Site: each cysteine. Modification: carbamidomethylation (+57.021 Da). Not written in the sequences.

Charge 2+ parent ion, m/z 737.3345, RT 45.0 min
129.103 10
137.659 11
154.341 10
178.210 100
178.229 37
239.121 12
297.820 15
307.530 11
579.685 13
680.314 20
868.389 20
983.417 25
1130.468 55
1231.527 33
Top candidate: K[GG]TFDSENDTFR, probability 90%
Mods: a diglycine remnant of ubiquitin on K1
Chemical formula: C62H92N18O24
Calculated mass: 1472.6532 Da
Intensity explained: 36%
Backbone bonds with an ion: 4 of 10
Order not shown by the fragments: S5-R11
Peak identities: {"y7": 868.389, "y8": 983.417, "y9": 1130.468, "y10": 1231.527}

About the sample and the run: The sample under study is from Homo sapiens. Conditions of this sample: strain: HEK293T; material: cells; genotype: mysterin RING finger and RZ finger mutant (H4014N/H4509A) overexpression; extract: K-ε-GG ubiquitin remnant peptide enrichment. The proteins were cleaved with trypsin. Data were collected with HCD fragmentation on Orbitrap Fusion Lumos.